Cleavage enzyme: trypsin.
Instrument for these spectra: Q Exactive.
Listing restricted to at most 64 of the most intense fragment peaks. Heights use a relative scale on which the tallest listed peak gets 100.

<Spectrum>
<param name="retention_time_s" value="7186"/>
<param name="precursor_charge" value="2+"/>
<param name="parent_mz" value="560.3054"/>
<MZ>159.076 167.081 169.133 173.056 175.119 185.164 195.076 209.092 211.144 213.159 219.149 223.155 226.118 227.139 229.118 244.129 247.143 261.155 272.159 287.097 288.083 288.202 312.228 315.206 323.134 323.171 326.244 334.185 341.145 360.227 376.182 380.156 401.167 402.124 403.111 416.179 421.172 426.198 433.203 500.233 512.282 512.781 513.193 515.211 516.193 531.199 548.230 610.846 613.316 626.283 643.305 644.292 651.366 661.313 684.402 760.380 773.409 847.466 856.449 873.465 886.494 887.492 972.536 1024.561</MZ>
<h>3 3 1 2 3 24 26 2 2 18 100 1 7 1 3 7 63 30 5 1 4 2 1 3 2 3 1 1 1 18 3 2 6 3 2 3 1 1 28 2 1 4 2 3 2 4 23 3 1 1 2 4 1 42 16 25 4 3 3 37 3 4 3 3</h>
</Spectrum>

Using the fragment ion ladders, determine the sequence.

The precursor appears at m/z 560.3054 with charge 2+; its neutral mass is 1118.596 Da.

y series, reading in from the C-terminus, initial value water plus a proton (19.018):
y2 261.155: +242.137 = possibly E + L/I, or K + N
y3 376.182: +115.027 = D
y4 433.203: +57.021 = G
y5 548.230: +115.027 = D
y6 661.313: +113.083 = L/I
y7 760.380: +99.067 = V
y8 873.465: +113.085 = L/I
y9 972.536: +99.071 = V
The last y ion falls 147.07 short of MH+, which corresponds to F

b series from the N-terminal end, starting value H+ (1.007):
b2 247.143: +246.136 = possibly F + V
b3 360.227: +113.084 = L/I

From these steps alone: FVLVLDGD<242.137>. I and L are not distinguished.

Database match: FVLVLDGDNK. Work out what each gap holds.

- NK: calculated 242.138, observed 242.137
Peptide mass: 1118.597 Da (calculated).

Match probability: 99%
Fragment annotation: 219.149 (a2) | 247.143 (b2) | 661.313 (y6) | 873.465 (y8) | 261.155 (y2) | 433.203 (y4) | 760.380 (y7) | 185.164 (int VL-28) | 548.230 (y5) | 360.227 (b3) | 213.159 (int VL) | 244.129 (y2-17) | 401.167 (int LDGD) | 531.199 (y5-17) | 644.292 (y6-17) | 288.083 (int DGD) | 972.536 (y9) | 229.118 (int LD) | 376.182 (y3) | 402.124 (int DGDN) | 416.179 (y4-17) | 643.305 (y6-18) | 173.056 (int DG) | 312.228 (int VLV) | 326.244 (int LVL) | 287.097 (int GDN)